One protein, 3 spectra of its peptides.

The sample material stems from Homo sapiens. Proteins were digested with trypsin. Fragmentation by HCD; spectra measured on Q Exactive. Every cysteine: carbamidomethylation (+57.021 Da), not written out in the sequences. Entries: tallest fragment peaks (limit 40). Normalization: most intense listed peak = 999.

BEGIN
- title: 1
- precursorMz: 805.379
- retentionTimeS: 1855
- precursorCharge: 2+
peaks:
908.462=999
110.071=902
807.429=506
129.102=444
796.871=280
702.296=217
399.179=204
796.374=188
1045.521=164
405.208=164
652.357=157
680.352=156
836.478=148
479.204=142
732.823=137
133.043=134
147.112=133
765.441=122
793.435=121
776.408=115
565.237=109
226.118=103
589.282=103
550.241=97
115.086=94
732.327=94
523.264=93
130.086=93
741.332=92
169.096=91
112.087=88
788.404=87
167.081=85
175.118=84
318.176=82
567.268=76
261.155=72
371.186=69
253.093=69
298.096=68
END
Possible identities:
#1 (-17.03)-QMRPAILDHCSGNK (confidence 99%)
Fragment annotation: 147.112: y1; 261.155: y2; 318.176: y3; 405.208: y4; 565.237: y5; 702.296: y6; 399.179: b3; 567.268: b5; 680.352: b6; 793.435: b7; 908.462: b8; 1045.521: b9; 523.264: b9++; 732.327: b13++; 129.102: y1-H2O; 130.086: y1-NH3; 479.204: b4-NH3; 550.241: b5-NH3; 776.408: b7-NH3; 371.186: a3; 652.357: a6; 765.441: a7; 796.374: prec-H2O++; 796.871: prec-NH3++; 169.096: internal PA; 253.093: internal DH; 298.096: internal HC; 110.071: imm. H; 112.087: imm. R-NH3; 133.043: imm. C(cam); 732.823: b13++ 13C

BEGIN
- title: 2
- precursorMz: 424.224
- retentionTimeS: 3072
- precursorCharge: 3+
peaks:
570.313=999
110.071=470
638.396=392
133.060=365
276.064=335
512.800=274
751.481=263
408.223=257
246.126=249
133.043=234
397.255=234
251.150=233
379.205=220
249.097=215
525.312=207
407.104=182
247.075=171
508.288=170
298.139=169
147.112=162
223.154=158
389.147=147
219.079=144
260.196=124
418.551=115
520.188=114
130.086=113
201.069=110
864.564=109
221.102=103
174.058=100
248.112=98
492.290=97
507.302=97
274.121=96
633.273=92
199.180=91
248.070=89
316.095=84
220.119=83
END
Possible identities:
#1 MDCLLLQHLK (confidence 99%)
Fragment annotation: 147.112: y1; 260.196: y2; 397.255: y3; 525.312: y4; 638.396: y5; 751.481: y6; 864.564: y7; 512.800: y8++; 570.313: y9++; 247.075: b2; 407.104: b3; 520.188: b4; 633.273: b5; 130.086: y1-NH3; 507.302: y4-H2O; 508.288: y4-NH3; 219.079: a2; 418.551: prec-NH3+++; 223.154: internal HL-CO; 246.126: internal CL-CO; 248.070: internal DC-CO; 251.150: internal HL; 274.121: internal CL; 276.064: internal DC; 379.205: internal LQH; 389.147: internal DCL; 492.290: internal LLQH; 110.071: imm. H; 133.043: imm. C(cam)

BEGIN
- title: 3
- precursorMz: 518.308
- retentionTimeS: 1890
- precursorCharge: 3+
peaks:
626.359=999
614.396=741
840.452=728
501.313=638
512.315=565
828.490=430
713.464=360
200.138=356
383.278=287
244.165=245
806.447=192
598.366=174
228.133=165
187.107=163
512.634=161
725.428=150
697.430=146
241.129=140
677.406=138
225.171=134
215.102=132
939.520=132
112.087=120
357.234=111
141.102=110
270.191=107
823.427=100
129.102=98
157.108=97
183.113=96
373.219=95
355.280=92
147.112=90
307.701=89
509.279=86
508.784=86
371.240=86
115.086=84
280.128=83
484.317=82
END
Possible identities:
#1 RIIENVDVITRPK (confidence 99%)
Fragment annotation: 147.112: y1; 244.165: y2; 501.313: y4; 614.396: y5; 307.701: y5++; 713.464: y6; 357.234: y6++; 828.490: y7; 270.191: b2; 383.278: b3; 512.315: b4; 626.359: b5; 725.428: b6; 840.452: b7; 939.520: b8; 129.102: y1-H2O; 823.427: b7-NH3; 355.280: a3; 598.366: a5; 697.430: a6; 512.634: prec-NH3+++; 187.107: internal VD-CO; 215.102: internal VD; 371.240: internal ITR; 112.087: imm. R-NH3

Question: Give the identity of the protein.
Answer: Actin-related protein 8 (ACTR8, Q9H981).

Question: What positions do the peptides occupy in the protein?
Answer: QMRPAILDHCSGNK (142-155), MDCLLLQHLK (338-347), RIIENVDVITRPK (565-577).

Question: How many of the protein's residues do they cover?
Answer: The peptides cover 37 of the 624 residues, i.e. 6%.